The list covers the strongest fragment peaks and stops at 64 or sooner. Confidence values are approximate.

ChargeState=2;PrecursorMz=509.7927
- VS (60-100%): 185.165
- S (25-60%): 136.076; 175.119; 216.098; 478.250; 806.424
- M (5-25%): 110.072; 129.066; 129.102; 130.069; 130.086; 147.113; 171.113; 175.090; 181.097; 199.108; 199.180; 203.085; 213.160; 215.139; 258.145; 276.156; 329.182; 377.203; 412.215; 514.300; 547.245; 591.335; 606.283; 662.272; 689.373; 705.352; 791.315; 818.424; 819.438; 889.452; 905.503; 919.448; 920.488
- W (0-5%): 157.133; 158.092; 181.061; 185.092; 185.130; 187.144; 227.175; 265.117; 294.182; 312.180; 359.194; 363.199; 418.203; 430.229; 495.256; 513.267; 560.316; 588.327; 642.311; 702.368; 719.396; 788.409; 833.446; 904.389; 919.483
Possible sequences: {"IVSQITTEK": "99%"}
Formula: C44H79N11O16 | Cleavages seen: 7 of 8 | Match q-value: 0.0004 | Species: Spodoptera frugiperda | Stretches of unproven order: I1-V2
What each peak is:
y1: 147.11
y2: 276.16
y3: 377.20
y4: 478.25
y5: 591.34
y6: 719.40
y7: 806.42
b2: 213.16
y1-H2O: 129.10
y1-NH3: 130.09
y2-H2O: 258.15
y3-H2O: 359.19
y6-NH3: 702.37
y7-H2O: 788.41
a2: 185.17
IT-CO internal: 187.14
IT internal: 215.14
SQ internal: 216.10
SQI internal: 329.18
SQIT internal: 430.23

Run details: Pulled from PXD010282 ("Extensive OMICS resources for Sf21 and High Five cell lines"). Species listed for the study: Spodoptera frugiperda and Trichoplusia ni. Experimental condition: strain: Sf21; material: cells; extract: tryptic peptides, high pH reversed-phase prefractionated; method: MaxQuant Andromeda peak list, HCD FTMS. The peptides come from proteins digested with trypsin. Multiply charged fragments may be listed at their singly charged m/z, since the data were charge-deconvoluted.